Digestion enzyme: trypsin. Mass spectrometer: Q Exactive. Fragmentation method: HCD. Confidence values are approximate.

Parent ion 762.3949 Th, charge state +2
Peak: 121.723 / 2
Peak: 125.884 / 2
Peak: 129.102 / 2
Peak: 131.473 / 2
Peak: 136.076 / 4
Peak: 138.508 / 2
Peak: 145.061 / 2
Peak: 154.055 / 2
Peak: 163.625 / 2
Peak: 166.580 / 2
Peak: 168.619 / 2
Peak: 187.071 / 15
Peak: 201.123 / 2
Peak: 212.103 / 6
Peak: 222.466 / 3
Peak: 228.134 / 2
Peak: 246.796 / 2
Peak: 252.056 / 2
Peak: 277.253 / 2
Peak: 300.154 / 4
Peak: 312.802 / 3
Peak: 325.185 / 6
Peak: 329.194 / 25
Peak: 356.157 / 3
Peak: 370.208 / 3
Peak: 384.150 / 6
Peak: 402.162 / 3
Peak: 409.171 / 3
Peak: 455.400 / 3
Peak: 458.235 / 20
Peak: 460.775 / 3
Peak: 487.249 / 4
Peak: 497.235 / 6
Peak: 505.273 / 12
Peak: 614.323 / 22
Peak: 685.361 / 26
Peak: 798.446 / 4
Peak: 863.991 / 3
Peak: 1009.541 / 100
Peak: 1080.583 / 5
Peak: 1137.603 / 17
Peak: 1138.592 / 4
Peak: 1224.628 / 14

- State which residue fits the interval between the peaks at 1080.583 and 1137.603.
  The spacing of 57.020 matches glycine (G), whose residue mass is 57.021.

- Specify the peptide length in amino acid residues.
  The peptide is 16 residues long.

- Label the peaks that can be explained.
  329.194 is y3, 458.235 is y4, 614.323 is y6, 685.361 is y7, 798.446 is y8, 1009.541 is y10, 505.273 is y10^2, 1080.583 is y11, 1137.603 is y12, 1224.628 is y13, 187.071 is b2, 300.154 is b3, 497.235 is b6-H2O, 145.061 is internal-SG, 201.123 is internal-LS, 212.103 is internal-PN, 228.134 is internal-NI, 325.185 is internal-PNI

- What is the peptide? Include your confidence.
  1) GELSGAPNIAGVEPGR	99%

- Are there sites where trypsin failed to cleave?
  The peptide contains none.